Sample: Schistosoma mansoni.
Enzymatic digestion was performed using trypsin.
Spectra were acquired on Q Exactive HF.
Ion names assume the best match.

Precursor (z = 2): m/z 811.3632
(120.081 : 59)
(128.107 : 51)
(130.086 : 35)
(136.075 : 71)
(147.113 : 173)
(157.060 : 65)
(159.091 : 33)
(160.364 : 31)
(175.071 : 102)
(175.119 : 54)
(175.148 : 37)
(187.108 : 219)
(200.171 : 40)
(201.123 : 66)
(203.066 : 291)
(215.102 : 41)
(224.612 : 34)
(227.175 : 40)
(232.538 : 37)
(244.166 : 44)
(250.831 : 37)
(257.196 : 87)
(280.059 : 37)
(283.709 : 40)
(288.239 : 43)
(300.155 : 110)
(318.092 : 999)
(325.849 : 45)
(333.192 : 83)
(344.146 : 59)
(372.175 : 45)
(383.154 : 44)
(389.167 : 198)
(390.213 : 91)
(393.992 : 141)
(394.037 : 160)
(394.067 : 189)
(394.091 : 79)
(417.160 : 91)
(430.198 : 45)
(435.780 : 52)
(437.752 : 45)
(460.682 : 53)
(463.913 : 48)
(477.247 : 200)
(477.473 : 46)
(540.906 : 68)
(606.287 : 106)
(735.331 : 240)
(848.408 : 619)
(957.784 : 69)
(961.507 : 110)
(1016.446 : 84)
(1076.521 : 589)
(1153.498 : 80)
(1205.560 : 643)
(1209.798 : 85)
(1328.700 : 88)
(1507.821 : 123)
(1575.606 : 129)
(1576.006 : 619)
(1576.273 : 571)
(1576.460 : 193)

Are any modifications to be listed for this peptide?
Nope.

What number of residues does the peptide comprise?
14 residues in total.

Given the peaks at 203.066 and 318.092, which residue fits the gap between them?
Observed difference: 115.026. Matching residue: aspartate (D). Residue mass: 115.027.

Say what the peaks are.
y1 at 147.113, y2 at 333.192, y3 at 390.213, y4 at 477.247, y5 at 606.287, y6 at 735.331, y7 at 848.408, y8 at 961.507, y9 at 1076.521, y10 at 1205.560, b2 at 203.066, b3 at 318.092, b4 at 417.160, b9 at 1016.446, y1-NH3 at 130.086, a2 at 175.071, a4 at 389.167, internal DV-CO at 187.108, internal DV at 215.102, internal IL at 227.175, internal DVE at 344.146, internal LEE at 372.175, immonium W at 159.091

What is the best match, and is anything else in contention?
SDDVEDILEESGWK
How sure: 99%
Not ruled out: n/a

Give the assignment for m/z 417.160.
Ion b4 is the peak at m/z 417.160: the first 4 residues (SDDV), charge 1+.